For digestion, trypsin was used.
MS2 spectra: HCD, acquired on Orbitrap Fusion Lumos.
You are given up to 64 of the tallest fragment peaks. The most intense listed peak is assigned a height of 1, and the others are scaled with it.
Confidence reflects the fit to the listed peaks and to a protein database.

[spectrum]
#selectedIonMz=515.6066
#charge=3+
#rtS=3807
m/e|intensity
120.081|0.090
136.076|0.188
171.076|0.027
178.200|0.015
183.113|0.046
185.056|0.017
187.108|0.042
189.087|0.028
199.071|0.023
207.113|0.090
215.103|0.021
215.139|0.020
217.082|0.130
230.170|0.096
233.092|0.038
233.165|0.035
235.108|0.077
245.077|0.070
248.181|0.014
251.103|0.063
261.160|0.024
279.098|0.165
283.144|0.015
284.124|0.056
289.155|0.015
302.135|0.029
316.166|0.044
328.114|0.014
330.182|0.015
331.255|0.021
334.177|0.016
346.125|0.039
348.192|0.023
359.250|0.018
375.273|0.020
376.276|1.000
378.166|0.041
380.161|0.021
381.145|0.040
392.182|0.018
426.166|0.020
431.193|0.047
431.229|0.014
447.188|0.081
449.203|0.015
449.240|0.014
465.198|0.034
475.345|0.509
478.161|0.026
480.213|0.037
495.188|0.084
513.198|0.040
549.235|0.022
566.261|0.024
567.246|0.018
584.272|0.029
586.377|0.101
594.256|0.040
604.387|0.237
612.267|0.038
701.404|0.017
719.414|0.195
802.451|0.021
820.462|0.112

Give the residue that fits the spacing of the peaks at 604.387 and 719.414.
Taking the difference yields 115.027, in agreement with aspartate (D), residue mass 115.027.

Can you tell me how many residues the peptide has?
11 amino acid residues.

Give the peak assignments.
376.28 y1 +K[TMT6plex]
475.35 y2 +V
604.39 y3 +E
719.41 y4 +D
820.46 y5 +T
279.10 b2 +YD
378.17 b3 +V
465.20 b4 +S
612.27 b5 +F
359.25 y1-NH3
586.38 y3-H2O
701.40 y4-H2O
802.45 y5-H2O
447.19 b4-H2O
594.26 b5-H2O
251.10 a2
584.27 a5
187.11 internal-VS
189.09 internal-TD-CO
199.07 internal-TD-H2O
207.11 internal-SF-CO
215.10 internal-DV
215.14 internal-IT
217.08 internal-TD
233.17 internal-FI-CO
235.11 internal-SF
245.08 internal-DE
261.16 internal-FI
284.12 internal-DVS-H2O
302.14 internal-DVS
316.17 internal-VSF-H2O
328.11 internal-TDE-H2O
330.18 internal-SFI-H2O
334.18 internal-VSF
346.13 internal-TDE
348.19 internal-SFI
449.20 internal-DVSF
449.24 internal-SFIT
120.08 imm(F)
136.08 imm(Y)
230.17 tag ion

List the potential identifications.
YDVSFITDEVK[TMT6plex] (0.99)

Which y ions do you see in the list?
y1, y2, y3, y4 and y5.